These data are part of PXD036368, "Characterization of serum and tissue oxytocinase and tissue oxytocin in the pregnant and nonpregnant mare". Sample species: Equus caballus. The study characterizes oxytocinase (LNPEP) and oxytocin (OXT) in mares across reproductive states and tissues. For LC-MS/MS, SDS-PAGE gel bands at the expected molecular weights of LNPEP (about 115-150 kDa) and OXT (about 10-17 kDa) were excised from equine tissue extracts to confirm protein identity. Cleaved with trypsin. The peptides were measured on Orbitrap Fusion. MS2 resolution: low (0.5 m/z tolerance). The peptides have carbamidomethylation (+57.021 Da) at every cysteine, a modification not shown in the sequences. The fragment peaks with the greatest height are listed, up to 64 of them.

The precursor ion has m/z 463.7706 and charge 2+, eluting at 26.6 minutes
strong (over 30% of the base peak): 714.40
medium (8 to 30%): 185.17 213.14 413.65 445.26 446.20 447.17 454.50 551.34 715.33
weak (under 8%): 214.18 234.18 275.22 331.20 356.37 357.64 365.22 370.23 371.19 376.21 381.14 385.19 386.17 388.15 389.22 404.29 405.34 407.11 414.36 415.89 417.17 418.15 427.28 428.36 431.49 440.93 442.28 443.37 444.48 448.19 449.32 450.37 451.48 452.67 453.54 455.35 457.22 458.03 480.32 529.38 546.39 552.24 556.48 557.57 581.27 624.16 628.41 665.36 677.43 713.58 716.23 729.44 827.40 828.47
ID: VLYAVFSK (confidence 99%)
Molecular formula: C46H71N9O11; Share of listed intensity explained: 55%; Bonds covered: 5 of 7; From protein: Plexin-B2 (PLXNB2, A0A3Q2HFV7); Protein's organism: Equus caballus; Observed mass: 925.527 Da; Order not shown by the fragments: F6-K8
Matched peaks: {"y3": 381.14, "y4": 480.32, "y5": 551.34, "y6": 714.40, "y6++": 357.64, "y7": 827.40, "y7++": 414.36, "b2": 213.14, "b3": 376.21, "b5": 546.39, "a2": 185.17, "y5 iso1": 552.24, "y6 iso1": 715.33, "y7 iso1": 828.47}